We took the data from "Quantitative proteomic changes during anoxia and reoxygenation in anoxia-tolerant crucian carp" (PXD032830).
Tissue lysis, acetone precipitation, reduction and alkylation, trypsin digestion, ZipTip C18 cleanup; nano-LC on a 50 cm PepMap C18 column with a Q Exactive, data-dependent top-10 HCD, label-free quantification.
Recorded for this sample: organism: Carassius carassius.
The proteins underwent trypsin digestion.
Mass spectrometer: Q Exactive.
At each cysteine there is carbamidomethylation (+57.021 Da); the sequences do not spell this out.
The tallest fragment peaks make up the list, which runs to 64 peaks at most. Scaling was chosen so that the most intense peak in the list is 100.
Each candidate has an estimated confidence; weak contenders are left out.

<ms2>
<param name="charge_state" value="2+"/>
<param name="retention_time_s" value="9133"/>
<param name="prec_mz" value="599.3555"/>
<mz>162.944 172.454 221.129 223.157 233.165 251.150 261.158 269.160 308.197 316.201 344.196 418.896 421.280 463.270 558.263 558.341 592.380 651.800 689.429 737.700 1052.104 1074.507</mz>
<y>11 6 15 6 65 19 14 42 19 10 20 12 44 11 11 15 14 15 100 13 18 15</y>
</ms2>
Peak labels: y2 269.16, y5 592.38, y6 689.43, b2 261.16, y2-H2O 251.15, b3-H2O 344.20, a2 233.17, internal PPI 308.20, internal PPIL 421.28, internal PPILH 558.34
Candidates, best first:
* FLTFPPILHL (high)
Calculated monoisotopic mass: 1196.6958 Da | Precursor mass error: +0.6 ppm | Matched intensity: 71% | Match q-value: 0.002 | Observed mass: 1196.696 Da